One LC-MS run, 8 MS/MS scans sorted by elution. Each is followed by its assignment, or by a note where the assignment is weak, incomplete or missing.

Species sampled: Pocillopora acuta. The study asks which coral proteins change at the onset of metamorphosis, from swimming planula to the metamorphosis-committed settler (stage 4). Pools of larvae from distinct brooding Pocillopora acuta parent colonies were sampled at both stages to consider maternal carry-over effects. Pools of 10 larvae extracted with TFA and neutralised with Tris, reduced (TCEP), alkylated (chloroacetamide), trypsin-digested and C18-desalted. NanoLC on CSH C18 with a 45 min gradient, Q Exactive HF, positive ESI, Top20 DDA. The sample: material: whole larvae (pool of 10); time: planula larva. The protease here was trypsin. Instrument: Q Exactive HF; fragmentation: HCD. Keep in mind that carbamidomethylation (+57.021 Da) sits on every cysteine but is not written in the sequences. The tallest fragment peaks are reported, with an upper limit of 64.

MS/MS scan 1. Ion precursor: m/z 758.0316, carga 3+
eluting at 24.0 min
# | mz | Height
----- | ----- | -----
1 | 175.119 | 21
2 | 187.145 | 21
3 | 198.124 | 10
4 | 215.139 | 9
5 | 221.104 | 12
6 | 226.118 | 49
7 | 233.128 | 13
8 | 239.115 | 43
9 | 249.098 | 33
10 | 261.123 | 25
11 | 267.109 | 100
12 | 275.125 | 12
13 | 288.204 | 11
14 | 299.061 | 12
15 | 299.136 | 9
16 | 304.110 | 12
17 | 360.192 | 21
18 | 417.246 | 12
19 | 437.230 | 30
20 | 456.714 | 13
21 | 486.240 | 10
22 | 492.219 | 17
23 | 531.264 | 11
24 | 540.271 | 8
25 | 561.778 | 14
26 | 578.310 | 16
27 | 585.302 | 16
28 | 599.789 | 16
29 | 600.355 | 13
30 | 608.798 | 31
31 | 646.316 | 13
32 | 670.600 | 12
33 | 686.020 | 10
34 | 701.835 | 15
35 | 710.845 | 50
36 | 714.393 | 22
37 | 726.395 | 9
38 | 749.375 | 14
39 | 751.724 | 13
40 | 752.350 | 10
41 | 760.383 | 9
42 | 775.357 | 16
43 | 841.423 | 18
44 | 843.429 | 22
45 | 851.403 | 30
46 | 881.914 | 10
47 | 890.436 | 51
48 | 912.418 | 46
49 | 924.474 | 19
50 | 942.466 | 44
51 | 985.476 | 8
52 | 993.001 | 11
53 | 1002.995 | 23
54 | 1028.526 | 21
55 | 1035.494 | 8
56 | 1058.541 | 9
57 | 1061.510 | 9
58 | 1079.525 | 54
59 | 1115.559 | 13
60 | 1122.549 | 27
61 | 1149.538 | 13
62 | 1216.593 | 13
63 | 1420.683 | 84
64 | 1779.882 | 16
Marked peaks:
m/z 175.119: y1
m/z 417.246: y3
m/z 646.316: y5
m/z 775.357: y6
m/z 912.418: y7
m/z 456.714: y7^2
m/z 1122.549: y9
m/z 561.778: y9^2
m/z 1420.683: y12
m/z 710.845: y12^2
m/z 760.383: y13^2
m/z 1779.882: y15
m/z 890.436: y15^2
m/z 1002.995: y17^2
m/z 267.109: b2
m/z 492.219: b4
m/z 851.403: b7
m/z 1035.494: b9
m/z 1149.538: b10
m/z 701.835: y12-H2O^2
m/z 881.914: y15-NH3^2
m/z 249.098: b2-H2O
m/z 239.115: a2
m/z 198.124: internal PQ-CO
m/z 226.118: internal PQ
m/z 233.128: internal PY-CO
m/z 261.123: internal PY
m/z 299.136: internal PSN
m/z 360.192: internal PYV
m/z 585.302: internal PQPYV
Leading candidate: HEPQPYVPSNPIHENDIER picked at isotope +1
Probability: 99%
Competing matches: n/a
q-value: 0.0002

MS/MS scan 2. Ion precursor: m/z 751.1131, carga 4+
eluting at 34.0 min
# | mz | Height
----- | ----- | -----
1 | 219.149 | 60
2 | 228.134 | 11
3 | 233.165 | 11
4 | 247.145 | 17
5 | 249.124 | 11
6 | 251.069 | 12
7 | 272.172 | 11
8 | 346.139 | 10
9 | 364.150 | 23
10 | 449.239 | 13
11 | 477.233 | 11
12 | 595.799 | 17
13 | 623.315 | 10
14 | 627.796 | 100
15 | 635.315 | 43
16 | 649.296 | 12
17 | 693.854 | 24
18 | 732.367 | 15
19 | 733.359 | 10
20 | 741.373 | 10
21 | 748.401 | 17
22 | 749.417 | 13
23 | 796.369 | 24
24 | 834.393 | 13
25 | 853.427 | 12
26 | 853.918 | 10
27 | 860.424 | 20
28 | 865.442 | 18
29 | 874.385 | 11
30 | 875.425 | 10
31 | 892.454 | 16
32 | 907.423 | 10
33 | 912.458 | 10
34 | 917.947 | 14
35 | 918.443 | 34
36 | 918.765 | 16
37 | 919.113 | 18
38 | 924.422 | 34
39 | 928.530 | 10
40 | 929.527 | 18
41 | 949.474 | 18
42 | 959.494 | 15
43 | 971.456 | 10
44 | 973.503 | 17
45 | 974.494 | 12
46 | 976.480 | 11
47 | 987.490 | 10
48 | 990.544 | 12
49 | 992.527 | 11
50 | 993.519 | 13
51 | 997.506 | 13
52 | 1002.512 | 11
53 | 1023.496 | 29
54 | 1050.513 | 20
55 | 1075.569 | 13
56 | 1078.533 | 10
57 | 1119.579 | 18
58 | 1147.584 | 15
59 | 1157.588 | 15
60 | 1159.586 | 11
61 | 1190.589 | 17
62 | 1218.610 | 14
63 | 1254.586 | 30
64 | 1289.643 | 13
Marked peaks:
m/z 635.315: y5
m/z 748.401: y6
m/z 990.544: y8
m/z 1119.579: y9
m/z 860.424: y22^3
m/z 918.443: y24^3
m/z 247.145: b2
m/z 973.503: y8-NH3
m/z 912.458: y16-NH3^2
m/z 976.480: y17-H2O^2
m/z 219.149: a2
m/z 346.139: internal ESF-H2O
m/z 364.150: internal ESF
Leading candidate: FVSSDHLDEESFTTTALENKLPAYER picked at isotope +2
Probability: 60%
Competing matches: n/a

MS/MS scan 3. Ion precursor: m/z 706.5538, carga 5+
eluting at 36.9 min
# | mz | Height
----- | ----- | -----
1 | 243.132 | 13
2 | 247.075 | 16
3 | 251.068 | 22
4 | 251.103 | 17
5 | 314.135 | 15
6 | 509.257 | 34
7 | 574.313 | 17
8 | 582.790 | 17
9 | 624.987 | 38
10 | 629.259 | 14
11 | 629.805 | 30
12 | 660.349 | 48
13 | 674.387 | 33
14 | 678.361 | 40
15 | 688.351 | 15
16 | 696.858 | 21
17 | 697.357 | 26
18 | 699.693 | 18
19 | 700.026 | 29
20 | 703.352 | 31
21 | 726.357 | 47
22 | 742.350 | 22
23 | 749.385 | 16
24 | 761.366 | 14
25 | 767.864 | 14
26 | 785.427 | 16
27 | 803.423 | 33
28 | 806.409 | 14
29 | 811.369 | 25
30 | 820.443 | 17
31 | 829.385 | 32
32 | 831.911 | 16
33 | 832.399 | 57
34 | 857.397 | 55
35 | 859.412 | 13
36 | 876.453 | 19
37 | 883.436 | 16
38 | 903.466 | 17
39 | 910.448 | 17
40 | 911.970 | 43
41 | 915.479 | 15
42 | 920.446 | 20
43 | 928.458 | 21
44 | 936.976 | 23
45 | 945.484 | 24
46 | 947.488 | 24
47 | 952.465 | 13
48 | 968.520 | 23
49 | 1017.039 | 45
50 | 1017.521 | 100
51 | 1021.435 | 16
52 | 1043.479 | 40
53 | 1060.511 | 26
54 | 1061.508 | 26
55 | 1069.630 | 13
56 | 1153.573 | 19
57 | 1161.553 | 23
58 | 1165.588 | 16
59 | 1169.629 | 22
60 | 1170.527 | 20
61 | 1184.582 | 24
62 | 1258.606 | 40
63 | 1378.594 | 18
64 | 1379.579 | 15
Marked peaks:
m/z 674.387: y7
m/z 803.423: y8
m/z 876.453: y17^2
m/z 911.970: y18^2
m/z 968.520: y19^2
m/z 1017.039: y20^2
m/z 678.361: y20^3
m/z 785.427: y8-H2O
m/z 903.466: y18-NH3^2
m/z 629.259: b6-H2O
m/z 742.350: b7-H2O
m/z 829.385: b8-H2O
m/z 928.458: b9-H2O
m/z 1043.479: b10-H2O
m/z 1378.594: b13-H2O
Leading candidate: EPGPHELSVDYDGVPLAGSPFKFDAVEGGADKVK picked at isotope +1
Probability: 60%
Competing matches: n/a

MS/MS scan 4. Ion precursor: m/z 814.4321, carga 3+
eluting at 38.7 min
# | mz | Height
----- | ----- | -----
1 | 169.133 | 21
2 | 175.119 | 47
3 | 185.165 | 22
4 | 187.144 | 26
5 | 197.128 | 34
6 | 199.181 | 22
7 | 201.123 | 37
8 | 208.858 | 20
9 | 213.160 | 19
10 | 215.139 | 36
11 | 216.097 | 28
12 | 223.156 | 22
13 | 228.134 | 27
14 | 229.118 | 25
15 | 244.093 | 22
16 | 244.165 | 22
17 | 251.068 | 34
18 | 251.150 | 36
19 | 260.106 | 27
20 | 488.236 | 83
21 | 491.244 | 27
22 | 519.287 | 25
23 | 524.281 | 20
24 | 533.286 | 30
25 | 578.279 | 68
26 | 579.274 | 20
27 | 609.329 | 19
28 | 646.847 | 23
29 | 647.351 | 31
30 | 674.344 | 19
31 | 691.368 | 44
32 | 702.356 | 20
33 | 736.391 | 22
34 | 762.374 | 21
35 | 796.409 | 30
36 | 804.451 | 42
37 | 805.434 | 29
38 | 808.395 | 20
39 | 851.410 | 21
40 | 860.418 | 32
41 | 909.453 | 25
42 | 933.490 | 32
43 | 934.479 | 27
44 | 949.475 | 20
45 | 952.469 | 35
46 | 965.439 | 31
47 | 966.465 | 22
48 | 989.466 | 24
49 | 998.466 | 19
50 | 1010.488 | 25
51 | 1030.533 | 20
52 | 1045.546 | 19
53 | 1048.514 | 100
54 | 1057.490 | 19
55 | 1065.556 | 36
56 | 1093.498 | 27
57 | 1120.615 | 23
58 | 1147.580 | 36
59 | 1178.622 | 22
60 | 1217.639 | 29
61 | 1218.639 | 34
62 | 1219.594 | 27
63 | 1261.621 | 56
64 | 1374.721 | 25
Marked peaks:
m/z 491.244: y4
m/z 578.279: y5
m/z 691.368: y6
m/z 804.451: y7
m/z 933.490: y8
m/z 1048.514: y9
m/z 1147.580: y10
m/z 1261.621: y11
m/z 1374.721: y12
m/z 1030.533: y18^2
m/z 251.150: b2
m/z 736.391: b6
m/z 952.469: b8
m/z 1065.556: b9
m/z 533.286: b9^2
m/z 1178.622: b10
m/z 646.847: b11^2
m/z 674.344: y6-NH3
m/z 805.434: b7-H2O
m/z 934.479: b8-H2O
m/z 524.281: b9-H2O^2
m/z 223.156: a2
m/z 201.123: internal IS
m/z 216.097: internal TN
m/z 228.134: internal LN
m/z 229.118: internal VE
m/z 244.093: internal NE
m/z 647.351: b11^2 M+1
Leading candidate: HLEKVESELLNVDELISTNEK picked at isotope +2
Probability: 99%
Competing matches: n/a
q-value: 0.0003
From protein: ATP synthase peripheral stalk subunit OSCP, mitochondrial (pdam_00007321, A0A3M6V1H2)

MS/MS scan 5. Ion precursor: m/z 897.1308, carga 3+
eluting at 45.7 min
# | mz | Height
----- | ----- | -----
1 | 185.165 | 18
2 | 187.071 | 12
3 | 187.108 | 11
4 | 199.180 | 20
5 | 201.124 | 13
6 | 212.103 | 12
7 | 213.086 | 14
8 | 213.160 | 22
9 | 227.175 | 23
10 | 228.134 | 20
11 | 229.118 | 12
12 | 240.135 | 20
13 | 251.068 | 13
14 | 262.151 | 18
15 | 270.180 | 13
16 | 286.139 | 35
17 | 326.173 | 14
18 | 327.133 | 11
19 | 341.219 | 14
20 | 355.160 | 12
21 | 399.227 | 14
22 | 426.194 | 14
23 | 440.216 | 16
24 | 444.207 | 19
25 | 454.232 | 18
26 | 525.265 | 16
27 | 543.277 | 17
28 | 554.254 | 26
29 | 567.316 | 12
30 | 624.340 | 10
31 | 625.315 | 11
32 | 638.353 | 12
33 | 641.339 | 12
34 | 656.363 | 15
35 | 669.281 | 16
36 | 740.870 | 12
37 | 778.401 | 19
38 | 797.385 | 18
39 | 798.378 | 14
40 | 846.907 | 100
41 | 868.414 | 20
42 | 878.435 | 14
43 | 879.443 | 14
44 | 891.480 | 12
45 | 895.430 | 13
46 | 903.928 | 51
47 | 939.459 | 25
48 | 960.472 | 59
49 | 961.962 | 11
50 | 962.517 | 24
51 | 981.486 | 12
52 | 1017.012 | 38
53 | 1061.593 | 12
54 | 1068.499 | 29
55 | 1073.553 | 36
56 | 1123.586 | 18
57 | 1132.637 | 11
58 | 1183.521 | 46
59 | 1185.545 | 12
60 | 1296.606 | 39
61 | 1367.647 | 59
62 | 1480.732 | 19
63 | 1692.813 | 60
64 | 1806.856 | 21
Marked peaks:
m/z 262.151: y2
m/z 554.254: y4
m/z 669.281: y5
m/z 797.385: y6
m/z 868.414: y7
m/z 939.459: y8
m/z 1068.499: y9
m/z 1183.521: y10
m/z 1296.606: y11
m/z 1367.647: y12
m/z 1480.732: y13
m/z 740.870: y13^2
m/z 798.378: y14^2
m/z 1692.813: y15
m/z 846.907: y15^2
m/z 1806.856: y16
m/z 903.928: y16^2
m/z 960.472: y17^2
m/z 1017.012: y18^2
m/z 1073.553: y19^2
m/z 444.207: b5
m/z 543.277: b6
m/z 656.363: b7
m/z 895.430: y16-NH3^2
m/z 240.135: b3-H2O
m/z 426.194: b5-H2O
m/z 525.265: b6-H2O
m/z 638.353: b7-H2O
m/z 185.165: internal VL-CO
m/z 187.071: internal GE
m/z 187.108: internal SV
m/z 199.180: internal LI-CO
m/z 201.124: internal EV-CO
m/z 212.103: internal NP
m/z 213.086: internal PD
m/z 213.160: internal VL
m/z 227.175: internal LI
m/z 228.134: internal IN
m/z 229.118: internal EV
m/z 286.139: internal VGE
m/z 326.173: internal PDI
m/z 341.219: internal IIN
m/z 399.227: internal GEVL
m/z 440.216: internal INPD
m/z 625.315: internal PDIALD
Leading candidate: ASVGEVLIINPDIALDEAAKDYESR picked at isotope +1
Probability: 99%
Competing matches: n/a
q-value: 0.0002

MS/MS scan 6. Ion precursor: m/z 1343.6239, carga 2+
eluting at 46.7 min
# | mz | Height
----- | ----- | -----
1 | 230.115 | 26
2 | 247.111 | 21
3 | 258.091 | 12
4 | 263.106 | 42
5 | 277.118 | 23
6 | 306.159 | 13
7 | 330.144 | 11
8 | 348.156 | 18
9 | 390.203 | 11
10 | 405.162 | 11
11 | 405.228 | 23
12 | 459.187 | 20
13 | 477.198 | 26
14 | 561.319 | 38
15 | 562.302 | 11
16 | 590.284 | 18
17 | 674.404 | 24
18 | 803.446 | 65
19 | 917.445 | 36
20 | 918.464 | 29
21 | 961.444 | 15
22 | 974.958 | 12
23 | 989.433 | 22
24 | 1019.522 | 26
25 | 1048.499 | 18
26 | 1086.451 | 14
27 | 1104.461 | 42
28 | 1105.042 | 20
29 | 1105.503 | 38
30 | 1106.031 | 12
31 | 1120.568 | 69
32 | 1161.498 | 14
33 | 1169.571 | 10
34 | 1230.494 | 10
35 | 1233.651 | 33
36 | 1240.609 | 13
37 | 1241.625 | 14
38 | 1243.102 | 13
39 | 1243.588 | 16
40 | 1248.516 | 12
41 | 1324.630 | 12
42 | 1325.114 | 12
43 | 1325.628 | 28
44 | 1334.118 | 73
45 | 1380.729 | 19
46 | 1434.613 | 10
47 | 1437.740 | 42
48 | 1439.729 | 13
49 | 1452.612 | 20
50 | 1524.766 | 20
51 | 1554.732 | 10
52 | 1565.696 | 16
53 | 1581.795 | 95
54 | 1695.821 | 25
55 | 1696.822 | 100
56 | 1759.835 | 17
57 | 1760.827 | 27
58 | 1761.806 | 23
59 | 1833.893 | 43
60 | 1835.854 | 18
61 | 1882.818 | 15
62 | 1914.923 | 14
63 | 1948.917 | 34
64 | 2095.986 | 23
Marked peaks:
m/z 306.159: y2
m/z 405.228: y3
m/z 561.319: y5
m/z 674.404: y6
m/z 803.446: y7
m/z 918.464: y8
m/z 1019.522: y9
m/z 1120.568: y10
m/z 1233.651: y11
m/z 1380.729: y12
m/z 1437.740: y13
m/z 1524.766: y14
m/z 1581.795: y15
m/z 1696.822: y16
m/z 1833.893: y17
m/z 917.445: y17^2
m/z 1948.917: y18
m/z 974.958: y18^2
m/z 2095.986: y19
m/z 1048.499: y19^2
m/z 1105.042: y20^2
m/z 1169.571: y21^2
m/z 1243.102: y22^2
m/z 348.156: b3
m/z 477.198: b4
m/z 590.284: b5
m/z 989.433: b8
m/z 1104.461: b9
m/z 1161.498: b10
m/z 1248.516: b11
m/z 1452.612: b13
m/z 1565.696: b14
m/z 1882.818: b17
m/z 330.144: b3-H2O
m/z 459.187: b4-H2O
m/z 1086.451: b9-H2O
m/z 1230.494: b11-H2O
m/z 1434.613: b13-H2O
m/z 961.444: a8
m/z 1334.118: prec-H2O^2
m/z 277.118: internal FE
m/z 390.203: internal FEL
Leading candidate: EAFELFDHDGSGFITTDEIGVVMR picked at isotope +1
Probability: 99%
Competing matches: n/a
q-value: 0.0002

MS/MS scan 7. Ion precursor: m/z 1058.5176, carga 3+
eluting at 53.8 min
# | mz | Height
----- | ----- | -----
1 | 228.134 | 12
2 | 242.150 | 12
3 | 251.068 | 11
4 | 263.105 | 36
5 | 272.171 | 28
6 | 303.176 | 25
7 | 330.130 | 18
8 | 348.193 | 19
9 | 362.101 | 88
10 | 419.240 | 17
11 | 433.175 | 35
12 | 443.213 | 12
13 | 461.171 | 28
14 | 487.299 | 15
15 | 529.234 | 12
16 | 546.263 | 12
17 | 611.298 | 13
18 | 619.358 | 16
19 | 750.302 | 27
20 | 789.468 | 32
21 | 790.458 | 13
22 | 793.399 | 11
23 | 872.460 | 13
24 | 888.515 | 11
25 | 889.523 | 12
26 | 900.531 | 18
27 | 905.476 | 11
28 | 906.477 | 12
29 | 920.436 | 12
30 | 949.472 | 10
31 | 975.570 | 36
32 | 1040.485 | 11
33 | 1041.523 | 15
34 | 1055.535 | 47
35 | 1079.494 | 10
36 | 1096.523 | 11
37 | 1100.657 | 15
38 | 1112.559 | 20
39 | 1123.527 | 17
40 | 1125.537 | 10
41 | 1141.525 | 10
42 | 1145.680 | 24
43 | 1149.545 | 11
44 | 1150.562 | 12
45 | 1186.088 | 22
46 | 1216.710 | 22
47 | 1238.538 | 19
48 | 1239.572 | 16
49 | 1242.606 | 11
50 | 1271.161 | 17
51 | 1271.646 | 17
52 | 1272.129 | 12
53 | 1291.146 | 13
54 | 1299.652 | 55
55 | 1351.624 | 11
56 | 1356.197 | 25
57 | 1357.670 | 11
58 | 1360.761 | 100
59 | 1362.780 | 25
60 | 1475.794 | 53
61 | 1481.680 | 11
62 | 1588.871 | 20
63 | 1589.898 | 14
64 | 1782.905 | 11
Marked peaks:
m/z 303.176: y3
m/z 487.299: y5
m/z 900.531: y9
m/z 1100.657: y11
m/z 1360.761: y13
m/z 1475.794: y14
m/z 1588.871: y15
m/z 1055.535: y20^2
m/z 1112.559: y21^2
m/z 1186.088: y22^2
m/z 1299.652: y25^2
m/z 1356.197: y26^2
m/z 362.101: b3
m/z 461.171: b4
m/z 1291.146: y25-NH3^2
m/z 1141.525: b11-H2O
m/z 433.175: a4
m/z 228.134: internal LGG
m/z 242.150: internal AIG
m/z 330.130: internal DDV
m/z 443.213: internal DDVL
Leading candidate: MDDVLGGLFNPDDGHIDPYSLTQALAIGAR picked at isotope +2
Probability: 99%
Competing matches: n/a
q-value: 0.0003

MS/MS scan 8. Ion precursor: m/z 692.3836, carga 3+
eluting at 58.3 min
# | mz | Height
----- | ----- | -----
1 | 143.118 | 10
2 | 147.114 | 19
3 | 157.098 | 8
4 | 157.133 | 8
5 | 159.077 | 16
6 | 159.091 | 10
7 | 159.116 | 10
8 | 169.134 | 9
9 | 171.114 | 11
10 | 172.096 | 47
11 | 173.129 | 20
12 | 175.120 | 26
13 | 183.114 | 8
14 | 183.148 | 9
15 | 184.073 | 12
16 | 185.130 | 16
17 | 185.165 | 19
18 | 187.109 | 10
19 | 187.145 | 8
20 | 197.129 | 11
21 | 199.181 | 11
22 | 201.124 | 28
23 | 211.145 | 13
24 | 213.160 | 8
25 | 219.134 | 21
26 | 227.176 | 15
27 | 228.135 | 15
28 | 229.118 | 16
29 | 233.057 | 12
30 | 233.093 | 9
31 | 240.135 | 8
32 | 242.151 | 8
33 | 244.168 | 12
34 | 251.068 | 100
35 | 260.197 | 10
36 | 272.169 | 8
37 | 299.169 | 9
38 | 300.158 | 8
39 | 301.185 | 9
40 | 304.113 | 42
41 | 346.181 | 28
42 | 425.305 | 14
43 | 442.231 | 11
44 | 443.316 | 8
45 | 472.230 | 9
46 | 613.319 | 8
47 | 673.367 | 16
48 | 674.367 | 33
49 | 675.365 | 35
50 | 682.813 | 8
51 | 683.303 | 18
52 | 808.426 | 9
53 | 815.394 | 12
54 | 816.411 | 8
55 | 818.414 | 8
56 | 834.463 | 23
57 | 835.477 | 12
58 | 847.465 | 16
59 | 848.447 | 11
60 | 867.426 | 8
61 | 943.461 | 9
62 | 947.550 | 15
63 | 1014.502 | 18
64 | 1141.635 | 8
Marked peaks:
m/z 147.114: y1
m/z 260.197: y2
m/z 834.463: y7
m/z 947.550: y8
m/z 159.077: b2
m/z 815.394: b8
m/z 943.461: b9
m/z 472.230: b9^2
m/z 1014.502: b10
m/z 159.091: imm W
Leading candidate: SAGWKGEVQALLNAIEFLK picked at isotope +1
Probability: 90%
Competing matches: n/a
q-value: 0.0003
From protein: PROP1-like PPR domain-containing protein (PMEA_00026803, A0AAU9XN12)